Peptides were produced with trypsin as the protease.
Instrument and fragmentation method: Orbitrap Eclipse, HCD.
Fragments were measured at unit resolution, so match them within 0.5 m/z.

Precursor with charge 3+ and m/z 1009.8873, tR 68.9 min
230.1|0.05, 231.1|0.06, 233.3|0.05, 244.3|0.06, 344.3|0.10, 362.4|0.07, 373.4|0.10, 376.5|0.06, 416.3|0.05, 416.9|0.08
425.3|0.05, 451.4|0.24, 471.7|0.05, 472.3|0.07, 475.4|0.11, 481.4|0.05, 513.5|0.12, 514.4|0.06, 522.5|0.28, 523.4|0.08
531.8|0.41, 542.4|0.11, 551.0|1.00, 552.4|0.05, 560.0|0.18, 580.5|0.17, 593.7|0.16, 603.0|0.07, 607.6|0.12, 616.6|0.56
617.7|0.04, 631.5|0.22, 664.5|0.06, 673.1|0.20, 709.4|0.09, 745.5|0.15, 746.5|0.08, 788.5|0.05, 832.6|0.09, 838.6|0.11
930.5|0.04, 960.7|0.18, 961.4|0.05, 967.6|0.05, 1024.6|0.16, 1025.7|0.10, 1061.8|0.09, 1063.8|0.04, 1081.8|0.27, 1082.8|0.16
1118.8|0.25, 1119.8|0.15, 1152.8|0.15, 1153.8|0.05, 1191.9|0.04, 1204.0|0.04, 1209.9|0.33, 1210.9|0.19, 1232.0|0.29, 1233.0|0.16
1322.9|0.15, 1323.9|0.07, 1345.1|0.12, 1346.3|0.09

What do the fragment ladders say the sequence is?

The 3+ precursor ion, m/z 1009.8873, has neutral mass 3026.640 Da.

The y series is read from the C-terminus and starts from water plus a proton (19.018):
y1 451.4: +432.4 = K(+304.21)
y2 580.5: +129.1 = E
y3 709.4: +128.9 = E
y4 838.6: +129.2 = E
y5 967.6: +129.0 = E
y6 1024.6: +57.0 = G
y7 1081.8: +57.2 = G
y8 1152.8: +71.0 = A
y9 1209.9: +57.1 = G
y10 1322.9: +113.0 = L/I
Delta mass, final y ion to intact peptide (MH+): 1704.7 = a stretch of undetermined residues

b series, N-terminal residue first, counted from a proton (1.007):
b1 376.5: +375.5 = A with the terminal +304.21
b2 475.4: +98.9 = V
b(n) 631.5: +156.1 = possibly R, or G + V (order not shown)
b(n) 745.5: +114.0 = N
b(n) 832.6: +87.1 = S
b(n) 960.7: +128.1 = Q
b(n) 1061.8: +101.1 = T
b(n) 1118.8: +57.0 = G
b(n) 1232.0: +113.2 = L/I
b(n) 1345.1: +113.1 = L/I

From b 1345.1, y 1322.9 and the neutral mass: 360.7 = a stretch of undetermined residues

Combined: (+304.21)-AV[gap 156.1]NSQTGLL[gap 360.7]LGAGGEEEEK(+304.21). These steps give only the mass of each gap. Mass does not tell L from I, so L stands for either.

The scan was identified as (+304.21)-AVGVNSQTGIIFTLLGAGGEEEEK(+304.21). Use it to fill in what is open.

156.1 = GV (calculated 156.090)
360.7 = FTL (calculated 361.200)
The whole peptide comes to 3026.642 Da, against 3026.640 measured.

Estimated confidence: confident
Marked peaks: b1 376.5 | b6(2+) 416.9 | y1 451.4 | b2 475.4 | b9(2+) 560.0 | y2 580.5 | b10(2+) 616.6 | b4 631.5 | b11(2+) 673.1 | y3 709.4 | b5 745.5 | b5 13C 746.5 | b6 832.6 | y4 838.6 | b7 960.7 | y5 967.6 | y6 1024.6 | y6 13C 1025.7 | b8 1061.8 | y7-H2O 1063.8 | y7 1081.8 | y7 13C 1082.8 | b9 1118.8 | b9 13C 1119.8 | y8 1152.8 | y8 13C 1153.8 | y9 1209.9 | y9 13C 1210.9 | b10 1232.0 | b10 13C 1233.0 | y10 1322.9 | y10 13C 1323.9 | b11 1345.1 | b11 13C 1346.3